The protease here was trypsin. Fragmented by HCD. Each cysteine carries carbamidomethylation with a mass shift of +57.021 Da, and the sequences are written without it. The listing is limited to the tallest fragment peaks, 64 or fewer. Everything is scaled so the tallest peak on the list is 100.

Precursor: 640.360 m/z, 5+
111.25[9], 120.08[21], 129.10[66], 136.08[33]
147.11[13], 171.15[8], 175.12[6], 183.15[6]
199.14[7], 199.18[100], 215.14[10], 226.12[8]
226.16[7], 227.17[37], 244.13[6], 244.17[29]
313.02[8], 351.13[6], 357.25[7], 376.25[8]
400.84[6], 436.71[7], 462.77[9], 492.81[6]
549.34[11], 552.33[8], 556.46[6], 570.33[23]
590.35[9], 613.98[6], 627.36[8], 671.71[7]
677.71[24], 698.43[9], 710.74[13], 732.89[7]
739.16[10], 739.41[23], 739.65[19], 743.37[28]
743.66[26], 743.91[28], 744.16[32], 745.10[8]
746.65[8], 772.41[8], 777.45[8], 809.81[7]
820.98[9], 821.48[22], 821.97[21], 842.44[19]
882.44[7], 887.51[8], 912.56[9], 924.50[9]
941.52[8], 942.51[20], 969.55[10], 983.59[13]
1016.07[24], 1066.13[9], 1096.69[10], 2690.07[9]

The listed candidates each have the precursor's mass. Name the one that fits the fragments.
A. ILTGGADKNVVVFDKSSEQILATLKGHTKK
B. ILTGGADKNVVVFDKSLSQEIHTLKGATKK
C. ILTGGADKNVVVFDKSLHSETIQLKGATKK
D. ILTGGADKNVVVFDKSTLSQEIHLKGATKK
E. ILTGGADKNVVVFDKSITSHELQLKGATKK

A
Totals of matched b and y ions: 17 for A, 14 for B, 12 for C, 12 for D and 12 for E.

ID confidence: 0.99
Fragment ions:
y1	147.11
y3	376.25
y5	570.33
y6	698.43
y8	912.56
y9	983.59
y10	1096.69
y14²⁺	777.45
y15²⁺	820.98
y16³⁺	590.35
y17²⁺	942.51
y18²⁺	1016.07
y18³⁺	677.71
y19³⁺	710.74
b2	227.17
b10	969.55
b27³⁺	941.52
y1-H2O	129.10
y5-H2O	552.33
b8-NH3	739.41
a2	199.18
VV-CO internal	171.15
VV internal	199.14
LT internal	215.14
DK internal	244.13
imm. F	120.08